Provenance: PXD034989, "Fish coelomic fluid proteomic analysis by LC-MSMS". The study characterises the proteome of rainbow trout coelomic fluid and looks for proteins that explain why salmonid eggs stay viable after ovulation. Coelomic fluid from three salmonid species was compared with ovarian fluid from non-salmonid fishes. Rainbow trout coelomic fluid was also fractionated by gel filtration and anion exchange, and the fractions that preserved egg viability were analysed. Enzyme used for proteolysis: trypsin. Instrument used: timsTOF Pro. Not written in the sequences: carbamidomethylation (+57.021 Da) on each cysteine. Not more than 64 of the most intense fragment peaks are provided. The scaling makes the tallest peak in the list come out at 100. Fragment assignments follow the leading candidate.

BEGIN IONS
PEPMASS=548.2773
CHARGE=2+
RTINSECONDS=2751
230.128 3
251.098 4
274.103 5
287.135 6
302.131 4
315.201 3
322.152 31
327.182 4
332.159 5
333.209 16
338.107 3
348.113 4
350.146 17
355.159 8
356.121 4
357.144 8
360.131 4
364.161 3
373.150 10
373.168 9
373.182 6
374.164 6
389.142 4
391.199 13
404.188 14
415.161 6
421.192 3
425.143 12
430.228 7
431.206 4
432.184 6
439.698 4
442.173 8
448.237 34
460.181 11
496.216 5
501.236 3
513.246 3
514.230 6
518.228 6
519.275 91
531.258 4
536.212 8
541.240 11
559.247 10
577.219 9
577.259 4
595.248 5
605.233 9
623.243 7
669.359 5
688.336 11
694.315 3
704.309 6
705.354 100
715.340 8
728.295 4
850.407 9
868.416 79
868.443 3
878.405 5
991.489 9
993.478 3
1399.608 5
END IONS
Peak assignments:
274.103,internal-ADS
302.131,internal-DSV
315.201,y3-H2O
322.152,internal-YW-CO
333.209,y3
350.146,internal-YW
373.150,internal-WAD
373.168,internal-ADSV
373.182,b3-H2O
391.199,b3
430.228,y4-H2O
448.237,y4
460.181,internal-WADS
519.275,y5
536.212,internal-YWAD
705.354,y6
850.407,y7-H2O
868.416,y7
First choice: NLYWADSVK
Estimated probability: 99%
PTMs: none | Theoretical neutral mass: 1094.5397 Da | Error: +0.4 ppm | Explained intensity: 63% | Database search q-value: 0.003 | From protein: Low-density lipoprotein receptor-related protein 2-like isoform X2 (LOC113072713, A0A6P6MYQ4) | Measured neutral mass: 1094.540 Da | Residues the ladder does not order: N1-L2, S7-K9